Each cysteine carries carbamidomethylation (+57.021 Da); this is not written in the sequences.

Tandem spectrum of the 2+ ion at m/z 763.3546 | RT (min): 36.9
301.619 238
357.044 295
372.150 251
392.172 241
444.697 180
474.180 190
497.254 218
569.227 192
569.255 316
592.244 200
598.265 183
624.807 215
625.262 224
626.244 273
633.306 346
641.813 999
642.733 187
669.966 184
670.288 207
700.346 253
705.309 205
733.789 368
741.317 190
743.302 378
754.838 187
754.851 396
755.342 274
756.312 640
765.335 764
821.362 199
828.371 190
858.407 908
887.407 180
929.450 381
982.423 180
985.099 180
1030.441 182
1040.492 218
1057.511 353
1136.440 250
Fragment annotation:
641.813 → y12(2+)
700.346 → y6
754.838 → precursor-NH3(2+)
755.342 → precursor-NH3(2+)+i
858.407 → y8
929.450 → y9
1057.511 → y10
Leading candidate: ENPQQAASSFGPHR (fairly high, 90%)
Mods: none
Precursor mass error: -8.1 ppm
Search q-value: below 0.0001
Neutral mass: 1524.695 Da
Order taken from the database: E1-N2, P3-Q4, A7-S8, S9-R14

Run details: Sample conditions: organism: Macaca fascicularis; material: sperm. Digestion was done with trypsin. The measurements were made on timsTOF Pro.